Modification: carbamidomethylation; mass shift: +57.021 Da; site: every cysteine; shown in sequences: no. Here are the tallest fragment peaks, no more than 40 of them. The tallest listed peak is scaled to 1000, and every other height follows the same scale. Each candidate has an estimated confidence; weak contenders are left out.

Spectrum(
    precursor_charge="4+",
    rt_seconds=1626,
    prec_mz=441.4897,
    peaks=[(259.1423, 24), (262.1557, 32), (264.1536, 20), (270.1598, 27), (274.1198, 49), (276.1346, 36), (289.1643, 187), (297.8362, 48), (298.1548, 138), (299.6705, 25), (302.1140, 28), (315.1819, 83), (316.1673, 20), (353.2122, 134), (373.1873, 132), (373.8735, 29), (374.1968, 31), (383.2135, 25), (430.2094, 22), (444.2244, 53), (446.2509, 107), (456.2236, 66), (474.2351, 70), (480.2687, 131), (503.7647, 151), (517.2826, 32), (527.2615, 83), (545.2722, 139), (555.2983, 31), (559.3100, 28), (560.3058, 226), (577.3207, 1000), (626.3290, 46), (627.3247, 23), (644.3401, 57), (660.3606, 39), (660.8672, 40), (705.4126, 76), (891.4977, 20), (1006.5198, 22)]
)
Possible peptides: {"APFQTVLDWKPPHAR": "almost certain, 99%"}
PTMs: none
Elemental formula: C83H123N23O20
Theoretical neutral mass: 1761.9315 Da
Intensity explained: 90%
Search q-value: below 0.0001
Protein: Acetyl-coenzyme A synthetase (acs, A0A7Y4MQA1)
Position in protein: 70-84
Precursor neutral mass: 1761.930 Da
Residues whose order the peaks leave open: A1-F3, H13-R15
Annotation: internal DW-CO (274.1198), internal FQ (276.1346), y5(2+) (289.1643), y7(3+) (297.8362), b3-H2O (298.1548), internal DW (302.1140), internal WK (315.1819), b3 (316.1673), y6(2+) (353.2122), internal PFQ (373.1873), y9(3+) (373.8735), y3 (383.2135), internal DWK (430.2094), b4 (444.2244), y7(2+) (446.2509), internal PFQT (474.2351), y4 (480.2687), y8(2+) (503.7647), b5-H2O (527.2615), b5 (545.2722), y9(2+) (560.3058), y5 (577.3207), b6-H2O (626.3290), b6 (644.3401), y11(2+) (660.3606), y11(2+)+i (660.8672), y6 (705.4126), y7 (891.4977), y8 (1006.5198)

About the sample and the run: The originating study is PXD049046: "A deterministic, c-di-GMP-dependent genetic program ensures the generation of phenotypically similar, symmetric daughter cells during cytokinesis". Sample: Myxococcus xanthus. The study asks how the diguanylate cyclase DmxA is recruited to the cell division site in Myxococcus xanthus and how its cytokinesis-timed c-di-GMP burst yields phenotypically similar daughter cells. Proximity labelling with miniTurbo-tagged baits (DmxA, FtsK) versus an sfGFP-miniTurbo control was used in cephalexin-treated cells to find divisome partners. Sample details: material: cells; treatment: biotin 100 µM and cephalexin 35 µg/ml; time: 4 h; medium: 1% CTT liquid medium; extract: streptavidin enrichment of biotinylated proteins, on-bead tryptic digest. Cleaved with trypsin. MS instrument: Orbitrap Exploris 480 | fragmentation: HCD.